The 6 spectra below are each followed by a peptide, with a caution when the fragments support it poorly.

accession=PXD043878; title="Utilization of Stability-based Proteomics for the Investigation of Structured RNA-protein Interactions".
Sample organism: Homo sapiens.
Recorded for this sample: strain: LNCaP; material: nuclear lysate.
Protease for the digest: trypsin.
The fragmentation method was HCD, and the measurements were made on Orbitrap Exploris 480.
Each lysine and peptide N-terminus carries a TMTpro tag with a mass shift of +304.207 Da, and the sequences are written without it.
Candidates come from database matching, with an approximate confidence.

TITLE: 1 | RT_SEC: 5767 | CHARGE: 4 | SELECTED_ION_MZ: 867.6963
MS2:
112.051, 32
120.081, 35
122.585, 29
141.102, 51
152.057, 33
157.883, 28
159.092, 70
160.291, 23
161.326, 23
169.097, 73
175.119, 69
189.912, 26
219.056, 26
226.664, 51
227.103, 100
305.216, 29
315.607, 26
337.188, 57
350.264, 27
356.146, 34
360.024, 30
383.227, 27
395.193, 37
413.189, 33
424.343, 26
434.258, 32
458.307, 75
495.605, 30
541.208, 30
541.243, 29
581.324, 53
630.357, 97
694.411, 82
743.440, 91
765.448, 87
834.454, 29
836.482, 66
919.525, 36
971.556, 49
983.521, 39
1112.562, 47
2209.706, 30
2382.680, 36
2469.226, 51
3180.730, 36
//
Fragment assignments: 227.103 internal EP, 630.357 y6, 743.440 y7, 765.448 b4, 694.411 b3, 458.307 y4, 169.097 internal PA, 159.092 Imm-W, 175.119 y1, 836.482 b5, 337.188 internal PAPA, 581.324 b2, 141.102 internal PA-CO, 971.556 y9, 1112.562 b7, 983.521 b6, 395.193 internal PEPA, 919.525 b6-CH4SO, 120.081 Imm-F, 356.146 internal EPE, 434.258 b1, 305.216 whole tag
Interpretation: EFLAAM[Oxidation]EPEPAPAPAPEEWLDILGN[Deamidated]GLLR
ID confidence: highly likely

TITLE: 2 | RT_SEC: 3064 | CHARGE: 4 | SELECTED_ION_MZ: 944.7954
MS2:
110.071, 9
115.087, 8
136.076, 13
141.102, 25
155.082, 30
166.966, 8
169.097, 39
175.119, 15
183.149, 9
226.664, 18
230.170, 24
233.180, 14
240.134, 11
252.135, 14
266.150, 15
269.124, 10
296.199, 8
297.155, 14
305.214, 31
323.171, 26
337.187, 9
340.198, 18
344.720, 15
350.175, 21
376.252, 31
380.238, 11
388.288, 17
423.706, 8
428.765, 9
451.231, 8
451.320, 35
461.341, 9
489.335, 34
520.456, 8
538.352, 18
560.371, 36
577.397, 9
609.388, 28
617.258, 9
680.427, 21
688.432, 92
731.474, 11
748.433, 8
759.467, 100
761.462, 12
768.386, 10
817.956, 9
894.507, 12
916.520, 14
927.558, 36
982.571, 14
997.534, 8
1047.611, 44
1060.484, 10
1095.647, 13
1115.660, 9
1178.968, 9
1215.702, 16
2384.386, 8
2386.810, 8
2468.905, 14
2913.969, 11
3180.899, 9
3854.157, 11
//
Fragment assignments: 759.467 b5, 688.432 b4, 1047.611 y8, 169.097 internal AP, 560.371 b3, 927.558 b7, 451.320 y1, 489.335 b2, 376.252 b1, 305.214 whole tag, 155.082 internal PG, 609.388 y3, 323.171 internal PAPG, 141.102 internal AP-CO, 680.427 y4, 538.352 y2, 1215.702 y10, 266.150 internal PAP, 916.520 internal PMKSPA, 297.155 internal QAP, 252.135 internal PGP, 1095.647 b9, 240.134 internal APA, 731.474 a5, 269.124 internal PGN, 337.187 internal APAP, 461.341 a2, 748.433 internal PMKS, 451.231 internal PGPAQ
Interpretation: ALAQAPAPAPGPAQGPLPMKSPAPGNVAASK picked at isotope +1
ID confidence: highly likely

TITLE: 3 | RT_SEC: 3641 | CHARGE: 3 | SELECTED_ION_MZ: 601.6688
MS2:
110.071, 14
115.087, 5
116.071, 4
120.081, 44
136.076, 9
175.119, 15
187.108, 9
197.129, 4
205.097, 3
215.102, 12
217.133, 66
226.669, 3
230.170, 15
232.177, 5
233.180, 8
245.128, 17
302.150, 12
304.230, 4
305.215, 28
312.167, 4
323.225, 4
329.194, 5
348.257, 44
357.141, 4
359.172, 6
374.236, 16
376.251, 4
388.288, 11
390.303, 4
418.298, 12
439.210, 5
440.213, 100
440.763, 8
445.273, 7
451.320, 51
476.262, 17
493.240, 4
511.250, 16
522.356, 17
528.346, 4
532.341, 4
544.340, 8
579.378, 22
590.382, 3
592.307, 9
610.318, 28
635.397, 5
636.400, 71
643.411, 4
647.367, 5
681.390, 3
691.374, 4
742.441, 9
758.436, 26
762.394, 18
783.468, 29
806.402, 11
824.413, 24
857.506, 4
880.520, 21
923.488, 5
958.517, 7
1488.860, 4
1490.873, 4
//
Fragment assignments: 440.213 b1, 636.400 y4, 217.133 internal PF-CO, 451.320 y1, 120.081 Imm-F, 783.468 y5, 610.318 b3, 305.215 whole tag, 824.413 b5, 579.378 y3, 880.520 y6, 522.356 y2, 245.128 internal PF, 511.250 b2, 215.102 internal VD, 302.150 internal PFG, 806.402 b5-H2O, 592.307 b3-H2O, 187.108 internal VD-CO, 440.763 y6²⁺, 359.172 internal PFGG, 923.488 b6, 197.129 internal VP, 493.240 b2-H2O, 691.374 b4-H2O, 205.097 internal FG
Interpretation: C[Dioxidation]AVVDVPFGGAK
ID confidence: highly likely

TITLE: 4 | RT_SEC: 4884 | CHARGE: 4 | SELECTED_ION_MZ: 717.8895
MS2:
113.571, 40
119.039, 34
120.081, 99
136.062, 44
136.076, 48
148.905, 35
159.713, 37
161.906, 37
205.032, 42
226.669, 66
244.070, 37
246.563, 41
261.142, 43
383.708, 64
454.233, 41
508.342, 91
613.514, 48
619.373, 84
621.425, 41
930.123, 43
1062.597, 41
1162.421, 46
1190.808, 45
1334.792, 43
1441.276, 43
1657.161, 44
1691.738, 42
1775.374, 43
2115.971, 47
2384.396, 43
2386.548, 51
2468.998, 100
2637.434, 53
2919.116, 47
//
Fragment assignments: 120.081 Imm-F, 508.342 y2, 619.373 b3, 621.425 y3
Interpretation: SNLM[Oxidation]MSLFEPGPEPLPWLGK picked at isotope +1
ID confidence: about even

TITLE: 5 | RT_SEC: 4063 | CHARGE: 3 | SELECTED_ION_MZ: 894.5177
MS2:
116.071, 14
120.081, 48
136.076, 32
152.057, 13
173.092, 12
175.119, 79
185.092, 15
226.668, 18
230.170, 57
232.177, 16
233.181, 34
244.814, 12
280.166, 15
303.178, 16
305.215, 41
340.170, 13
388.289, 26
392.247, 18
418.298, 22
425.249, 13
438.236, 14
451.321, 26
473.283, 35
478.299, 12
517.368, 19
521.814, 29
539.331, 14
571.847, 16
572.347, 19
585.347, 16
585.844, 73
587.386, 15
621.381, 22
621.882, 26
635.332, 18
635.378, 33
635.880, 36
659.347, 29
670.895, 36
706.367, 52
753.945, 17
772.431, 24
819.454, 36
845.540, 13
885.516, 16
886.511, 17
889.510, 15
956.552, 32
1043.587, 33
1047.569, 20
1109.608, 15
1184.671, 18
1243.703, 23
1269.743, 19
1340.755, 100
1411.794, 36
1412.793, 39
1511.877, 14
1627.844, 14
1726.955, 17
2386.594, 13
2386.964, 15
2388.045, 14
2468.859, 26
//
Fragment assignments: 1340.755 y14, 175.119 y1, 585.844 b5²⁺, 305.215 whole tag, 1412.793 y15+i, 1411.794 y15, 635.880 b6²⁺+i, 670.895 b7²⁺, 473.283 y5, 635.378 b6²⁺, 1043.587 y11, 956.552 y10, 659.347 y7, 521.814 b4²⁺, 772.431 y8, 1243.703 y13, 1269.743 b6, 392.247 b1, 303.178 y3, 885.516 y9, 185.092 internal PS, 889.510 b12-H2O²⁺, 478.299 b3²⁺
Interpretation: SKMSQVAPSLSALIGEAVGAR picked at isotope +1
ID confidence: almost certain

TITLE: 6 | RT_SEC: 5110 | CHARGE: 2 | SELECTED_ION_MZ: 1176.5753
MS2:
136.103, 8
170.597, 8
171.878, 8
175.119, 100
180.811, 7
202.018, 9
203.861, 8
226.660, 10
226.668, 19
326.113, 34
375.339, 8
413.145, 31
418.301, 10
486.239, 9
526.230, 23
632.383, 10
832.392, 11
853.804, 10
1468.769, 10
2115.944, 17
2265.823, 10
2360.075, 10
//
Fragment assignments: 175.119 y1, 326.113 y2, 413.145 y3, 526.230 y4
Interpretation: M[Oxidation]LMEDFSLSPEIILSC[Trioxidation]R
ID confidence: less likely
Other candidates: MLM[Oxidation]EDFSLSPEIILSC[Trioxidation]R [less likely]
The peaks do not settle the modification site.